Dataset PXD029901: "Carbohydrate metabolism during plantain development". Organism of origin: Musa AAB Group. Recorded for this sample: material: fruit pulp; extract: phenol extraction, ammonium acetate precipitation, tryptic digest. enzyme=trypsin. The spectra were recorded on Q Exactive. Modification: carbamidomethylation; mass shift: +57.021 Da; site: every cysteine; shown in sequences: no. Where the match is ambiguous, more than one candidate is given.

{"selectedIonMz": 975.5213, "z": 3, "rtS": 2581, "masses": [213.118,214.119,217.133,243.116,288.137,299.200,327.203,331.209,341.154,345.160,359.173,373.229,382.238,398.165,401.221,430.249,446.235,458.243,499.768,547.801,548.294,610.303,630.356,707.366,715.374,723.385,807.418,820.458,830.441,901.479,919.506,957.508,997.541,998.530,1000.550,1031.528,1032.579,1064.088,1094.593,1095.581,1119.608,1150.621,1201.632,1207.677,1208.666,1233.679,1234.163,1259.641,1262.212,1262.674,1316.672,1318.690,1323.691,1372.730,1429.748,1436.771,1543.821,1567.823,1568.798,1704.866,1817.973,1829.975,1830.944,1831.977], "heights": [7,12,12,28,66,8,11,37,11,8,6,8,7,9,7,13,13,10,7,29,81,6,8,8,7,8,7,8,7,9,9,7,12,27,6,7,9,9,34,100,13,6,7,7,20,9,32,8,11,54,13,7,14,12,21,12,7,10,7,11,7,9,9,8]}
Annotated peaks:
331.209	y3 +GVR
446.235	y4 +N[+0.9840]
630.356	y6 +AL
830.441	y8 +AE
901.479	y9 +A
998.530	y10 +P
499.768	y10 2+
1095.581	y11 +P
548.294	y11 2+
1208.666	y12 +I
1323.691	y13 +D
1436.771	y14 +L
1567.823	y15 +M
1704.866	y16 +H
1817.973	y17 +L
1064.088	y20 2+ +PVI
1234.163	y23 2+ +PDQ
1262.674	y24 2+ +G
288.137	b3 +GVM
401.221	b4 +L
458.243	b5 +G
1829.975	b17
957.508	y18-NH3 2+
1119.608	y21-NH3 2+
373.229	a4
430.249	a5
398.165	int GPDQ
Candidates:
1. GVMLGPDQPVILHMLDIPPAAEALN[+0.9840]GVR - confident
Modified residues: deamidation on N25; Monoisotopic mass: 2923.5300 Da; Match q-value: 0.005